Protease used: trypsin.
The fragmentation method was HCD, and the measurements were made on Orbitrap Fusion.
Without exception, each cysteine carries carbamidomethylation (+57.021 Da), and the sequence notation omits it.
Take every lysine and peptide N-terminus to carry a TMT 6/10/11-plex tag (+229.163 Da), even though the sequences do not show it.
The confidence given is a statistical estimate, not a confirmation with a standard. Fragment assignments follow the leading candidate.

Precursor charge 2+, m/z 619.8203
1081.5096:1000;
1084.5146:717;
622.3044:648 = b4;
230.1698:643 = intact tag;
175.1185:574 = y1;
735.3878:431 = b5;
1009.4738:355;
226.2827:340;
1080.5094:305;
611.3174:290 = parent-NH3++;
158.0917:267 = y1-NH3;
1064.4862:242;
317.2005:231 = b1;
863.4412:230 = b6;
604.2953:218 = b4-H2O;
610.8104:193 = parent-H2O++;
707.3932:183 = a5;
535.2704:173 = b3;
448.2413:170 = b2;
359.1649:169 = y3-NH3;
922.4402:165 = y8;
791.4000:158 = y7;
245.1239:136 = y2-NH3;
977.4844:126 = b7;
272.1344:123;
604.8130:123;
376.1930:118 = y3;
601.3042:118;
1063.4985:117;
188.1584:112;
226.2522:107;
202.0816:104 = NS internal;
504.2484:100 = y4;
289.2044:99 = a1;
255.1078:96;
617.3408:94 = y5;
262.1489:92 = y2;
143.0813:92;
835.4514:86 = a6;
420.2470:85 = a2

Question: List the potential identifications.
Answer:
* SMSSLQNSR - 99%

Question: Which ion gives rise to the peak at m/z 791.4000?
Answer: m/z 791.4000 is assigned as y7, that is, the last 7 residues (SSLQNSR), charge 1+.

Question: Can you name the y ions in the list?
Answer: y1, y2, y3, y4, y5, y7 and y8.

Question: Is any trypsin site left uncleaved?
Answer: It has none.

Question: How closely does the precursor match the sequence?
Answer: The m/z should be 619.8217 in theory, so the error is -2.2 ppm.